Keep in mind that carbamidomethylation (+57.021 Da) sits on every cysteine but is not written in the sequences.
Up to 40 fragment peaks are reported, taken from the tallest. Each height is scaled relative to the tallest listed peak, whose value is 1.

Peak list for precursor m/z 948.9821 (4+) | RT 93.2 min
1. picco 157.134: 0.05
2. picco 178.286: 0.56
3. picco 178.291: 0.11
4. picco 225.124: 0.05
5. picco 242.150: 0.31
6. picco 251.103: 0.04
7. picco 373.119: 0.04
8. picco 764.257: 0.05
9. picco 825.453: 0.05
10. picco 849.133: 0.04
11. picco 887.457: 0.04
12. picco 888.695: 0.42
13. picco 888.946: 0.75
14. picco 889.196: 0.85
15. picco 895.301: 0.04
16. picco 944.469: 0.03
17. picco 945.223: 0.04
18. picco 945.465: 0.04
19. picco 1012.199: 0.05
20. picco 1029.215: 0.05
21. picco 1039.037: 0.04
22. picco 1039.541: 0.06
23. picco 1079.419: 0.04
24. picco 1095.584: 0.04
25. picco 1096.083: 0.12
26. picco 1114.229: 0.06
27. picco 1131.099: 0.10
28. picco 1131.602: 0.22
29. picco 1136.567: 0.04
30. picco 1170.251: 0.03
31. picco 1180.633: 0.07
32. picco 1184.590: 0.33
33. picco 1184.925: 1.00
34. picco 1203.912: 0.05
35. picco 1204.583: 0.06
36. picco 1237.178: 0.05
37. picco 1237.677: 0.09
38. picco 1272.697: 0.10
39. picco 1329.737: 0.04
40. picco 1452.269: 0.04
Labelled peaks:
887.46 y_16++
1039.04 y_18++ +FR
1095.58 y_19++ +L
1131.10 y_20++ +A
1180.63 y_21++ +V
1237.18 y_22++ +L
1272.70 y_23++ +A
1452.27 y_26++ +DMI
1184.59 y_31+++
888.70 y_31++++
242.15 b_2+ +LQ
225.12 b_2-NH3+
944.47 precursor-H2O++++
888.95 y_31++++ isotope
889.20 y_31++++ 2nd isotope
1039.54 y_18++ isotope
1131.60 y_20++ isotope
1184.93 y_31+++ isotope
1237.68 y_22++ isotope
Peptide candidates:
1. LQPDCFEDMIALVALFRPGPLQSGMVDNFIDRK - 90%
Error: +4.1 ppm | Explained intensity: 74% | Bond coverage: 9 of 32 | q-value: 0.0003

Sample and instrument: Species sampled: Escherichia coli. Digested with trypsin. Peptides were fragmented with HCD and the spectra were recorded on Orbitrap Fusion Lumos.